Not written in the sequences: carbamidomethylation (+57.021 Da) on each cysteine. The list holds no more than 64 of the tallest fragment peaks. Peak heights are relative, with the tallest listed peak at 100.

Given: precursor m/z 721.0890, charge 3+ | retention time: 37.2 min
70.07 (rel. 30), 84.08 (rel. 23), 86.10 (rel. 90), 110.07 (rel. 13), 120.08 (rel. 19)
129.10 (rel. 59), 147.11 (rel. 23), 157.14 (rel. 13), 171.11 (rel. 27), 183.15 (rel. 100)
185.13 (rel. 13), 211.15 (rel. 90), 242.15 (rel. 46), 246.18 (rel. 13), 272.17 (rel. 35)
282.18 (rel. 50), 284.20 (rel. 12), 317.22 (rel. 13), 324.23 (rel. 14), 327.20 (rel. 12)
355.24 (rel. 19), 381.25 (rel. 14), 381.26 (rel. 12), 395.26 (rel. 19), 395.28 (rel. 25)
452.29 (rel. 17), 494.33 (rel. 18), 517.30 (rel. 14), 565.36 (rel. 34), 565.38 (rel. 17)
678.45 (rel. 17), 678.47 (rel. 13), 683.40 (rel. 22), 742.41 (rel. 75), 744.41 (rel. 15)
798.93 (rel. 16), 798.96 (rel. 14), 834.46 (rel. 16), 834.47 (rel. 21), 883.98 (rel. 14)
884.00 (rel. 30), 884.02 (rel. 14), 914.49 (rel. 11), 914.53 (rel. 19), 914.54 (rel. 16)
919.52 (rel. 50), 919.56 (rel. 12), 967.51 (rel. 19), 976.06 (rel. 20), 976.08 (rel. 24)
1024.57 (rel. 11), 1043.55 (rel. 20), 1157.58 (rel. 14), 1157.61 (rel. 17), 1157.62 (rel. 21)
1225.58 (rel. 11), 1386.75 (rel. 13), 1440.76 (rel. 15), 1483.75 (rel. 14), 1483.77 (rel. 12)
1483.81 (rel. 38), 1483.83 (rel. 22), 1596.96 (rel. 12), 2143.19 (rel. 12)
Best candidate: LPIAVAIPTKNEGLNIAEAVK (confidence 99%)
Formula: C98H169N25O29; Monoisotopic mass: 2160.2518 Da; Precursor mass error: -3.1 ppm; Cleavages seen: 15 of 20; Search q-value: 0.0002; Residues the ladder does not order: T9-K10, N11-E12, G13-L14, N15-I16, A17-E18
Matched peaks: [(70.07, "immonium P"), (84.08, "immonium K-17"), (86.10, "immonium L/I"), (129.10, "y1-18"), (147.11, "y1"), (171.11, "internal AV"), (183.15, "a2"), (211.15, "b2"), (242.15, "internal AVA"), (246.18, "y2"), (282.18, "internal PIA"), (284.20, "internal IAV"), (317.22, "y3"), (324.23, "b3"), (327.20, "internal PTK"), (355.24, "internal IAVA"), (381.25, "internal PIAV"), (452.29, "internal PIAVA"), (494.33, "b5"), (517.30, "y5"), (565.36, "b6"), (678.45, "b7"), (683.40, "y20(3+)"), (742.41, "y14(2+)"), (744.41, "y7"), (798.96, "y15(2+)"), (834.47, "y16(2+)"), (884.00, "y17(2+)"), (914.53, "y9"), (919.52, "y18(2+)"), (976.06, "y19(2+)"), (1157.62, "y11"), (1386.75, "y13"), (1483.81, "y14")]

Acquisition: Organism of origin: Streptomyces globisporus. Streptomyces isolates from the rhizosphere of wild medicinal plants are screened for novel bioactive compounds, with shotgun proteomics used to support discovery and characterization. Isolates were grown in ISP-4 broth for three days and their intracellular proteins were profiled. Sample details: material: mycelium; setting: rhizosphere isolate of wild medicinal plants; medium: ISP-4 broth; time: 3 days growth; extract: intracellular proteins, tryptic digest. Proteins were cut into peptides with trypsin. Instrument = TripleTOF 5600.